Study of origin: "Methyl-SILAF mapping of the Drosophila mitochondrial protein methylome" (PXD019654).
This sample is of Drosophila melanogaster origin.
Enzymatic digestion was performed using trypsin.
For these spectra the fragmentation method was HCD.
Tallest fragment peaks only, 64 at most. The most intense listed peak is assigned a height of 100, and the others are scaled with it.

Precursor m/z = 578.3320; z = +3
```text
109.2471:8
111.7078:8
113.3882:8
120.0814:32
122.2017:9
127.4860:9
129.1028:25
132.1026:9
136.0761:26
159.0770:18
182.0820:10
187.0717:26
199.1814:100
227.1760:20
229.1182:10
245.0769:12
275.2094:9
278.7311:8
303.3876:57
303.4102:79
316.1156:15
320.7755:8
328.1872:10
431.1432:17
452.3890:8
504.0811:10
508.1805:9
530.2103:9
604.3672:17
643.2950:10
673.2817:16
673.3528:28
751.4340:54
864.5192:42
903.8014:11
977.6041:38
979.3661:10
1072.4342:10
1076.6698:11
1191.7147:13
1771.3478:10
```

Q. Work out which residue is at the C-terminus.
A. K (lysine).

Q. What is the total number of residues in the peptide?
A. The peptide is 15 residues long.

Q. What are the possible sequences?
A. LIDAEDVLIFTDLKK
Confidence in the match: 0.99

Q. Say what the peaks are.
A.
120.08 immonium F
129.10 y1-H2O+
159.08 DA-CO internal
187.07 DA internal
199.18 a2+
227.18 b2+
229.12 ID internal
245.08 ED internal
275.21 y2+
316.12 DAE internal
328.19 DVL internal
431.14 DAED internal
604.37 y5+
751.43 y6+
864.52 y7+
977.60 y8+
1076.67 y9+

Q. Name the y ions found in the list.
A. y2, y5, y6, y7, y8 and y9.

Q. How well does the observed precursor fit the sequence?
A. The error is +4.8 ppm relative to the theoretical m/z of 578.3292.

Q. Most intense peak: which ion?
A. m/z 199.1814 is assigned as a2+, that is, the first 2 residues (LI), charge 1+, minus CO.